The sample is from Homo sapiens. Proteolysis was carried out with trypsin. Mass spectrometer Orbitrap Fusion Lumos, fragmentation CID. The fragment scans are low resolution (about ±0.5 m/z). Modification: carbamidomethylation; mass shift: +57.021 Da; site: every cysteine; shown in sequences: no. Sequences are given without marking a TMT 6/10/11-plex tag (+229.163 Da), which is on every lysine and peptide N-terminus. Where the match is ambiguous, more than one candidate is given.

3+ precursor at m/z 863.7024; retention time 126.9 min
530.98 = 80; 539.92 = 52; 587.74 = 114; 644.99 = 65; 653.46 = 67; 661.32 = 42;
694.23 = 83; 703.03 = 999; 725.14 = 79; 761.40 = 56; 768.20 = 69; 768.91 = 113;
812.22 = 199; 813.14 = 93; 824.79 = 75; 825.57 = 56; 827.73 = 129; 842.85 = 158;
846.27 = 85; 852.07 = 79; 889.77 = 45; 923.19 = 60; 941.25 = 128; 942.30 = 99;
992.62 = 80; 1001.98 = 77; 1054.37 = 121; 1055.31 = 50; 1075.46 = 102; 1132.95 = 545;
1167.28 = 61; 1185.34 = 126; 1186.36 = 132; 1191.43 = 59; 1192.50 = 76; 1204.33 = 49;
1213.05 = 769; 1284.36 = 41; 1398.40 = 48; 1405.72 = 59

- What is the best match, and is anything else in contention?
  GWSTSENSLNVMLESHM(ox)DCM(ox)
Match confidence: near certain, 99%

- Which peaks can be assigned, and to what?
  725.14 (y5), 812.22 (y6), 941.25 (y7), 1054.37 (y8), 1185.34 (y9), 1284.36 (y10), 1398.40 (y11), 661.32 (b4), 1191.43 (b9), 653.46 (b10^2), 703.03 (b11^2), 824.79 (b13^2), 1001.98 (b16^2), 1075.46 (b17^2), 1132.95 (b18^2), 923.19 (y7-H2O), 1167.28 (y9-H2O), 992.62 (b16-H2O^2), 813.14 (y6+i), 942.30 (y7+i), 1055.31 (y8+i)

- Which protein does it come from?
  Histone chaperone ASF1A (ASF1A, Q9Y294), residues 185 to 204.

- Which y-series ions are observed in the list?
  y5, y6, y7, y8, y9, y10 and y11.

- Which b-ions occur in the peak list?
  b4, b9, b10, b11, b13, b16, b17 and b18.

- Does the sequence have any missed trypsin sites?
  Zero.